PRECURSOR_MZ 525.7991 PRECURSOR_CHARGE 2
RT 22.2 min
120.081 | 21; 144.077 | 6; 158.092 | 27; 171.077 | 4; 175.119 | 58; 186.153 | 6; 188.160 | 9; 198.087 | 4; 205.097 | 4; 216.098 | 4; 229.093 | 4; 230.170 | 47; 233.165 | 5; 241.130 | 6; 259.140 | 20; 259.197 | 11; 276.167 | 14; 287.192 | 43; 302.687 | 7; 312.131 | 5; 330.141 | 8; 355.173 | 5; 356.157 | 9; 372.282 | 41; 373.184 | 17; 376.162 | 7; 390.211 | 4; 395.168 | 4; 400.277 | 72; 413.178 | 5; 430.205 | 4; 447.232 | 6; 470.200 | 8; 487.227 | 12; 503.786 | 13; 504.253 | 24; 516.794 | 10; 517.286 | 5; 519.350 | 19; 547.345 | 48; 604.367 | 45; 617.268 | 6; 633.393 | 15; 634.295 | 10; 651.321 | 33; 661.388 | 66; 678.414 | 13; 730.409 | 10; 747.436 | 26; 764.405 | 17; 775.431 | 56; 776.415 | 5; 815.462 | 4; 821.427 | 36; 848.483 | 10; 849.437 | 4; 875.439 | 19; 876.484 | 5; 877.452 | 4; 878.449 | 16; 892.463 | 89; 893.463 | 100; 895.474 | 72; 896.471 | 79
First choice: (+229.16)-GLFGGNTR, 0.99
Modified residues: a TMT 6/10/11-plex tag on the N-terminus
Mass error: +1.5 ppm
Cleavages seen: 7 of 7
Protein: Beta-soluble NSF attachment protein (Napb, P85969)
Protein's organism: Rattus norvegicus
Precursor neutral mass: 1049.584 Da
Stretches of unproven order: none
Fragment assignments: 120.081 immonium F; 158.092 y1-17; 175.119 y1; 198.087 int(NT-18); 205.097 int(FG); 216.098 int(NT); 229.093 int(GGN); 230.170 whole tag; 259.140 y2-17; 259.197 a1; 276.167 y2; 287.192 b1; 330.141 int(GGNT); 372.282 a2; 373.184 y3-17; 376.162 int(FGGN); 390.211 y3; 400.277 b2; 430.205 y4-17; 447.232 y4; 487.227 y5-17; 504.253 y5; 516.794 precursor-18^2; 517.286 precursor-17^2; 519.350 a3; 547.345 b3; 604.367 b4; 633.393 a5; 634.295 y6-17; 651.321 y6; 661.388 b5; 747.436 a6; 764.405 y7; 775.431 b6; 848.483 a7; 876.484 b7

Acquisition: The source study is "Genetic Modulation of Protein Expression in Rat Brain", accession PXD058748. Sample species: Rattus norvegicus. Recorded for this sample: material: whole brain. The proteins had been digested by trypsin. Acquisition: HCD on Orbitrap Fusion.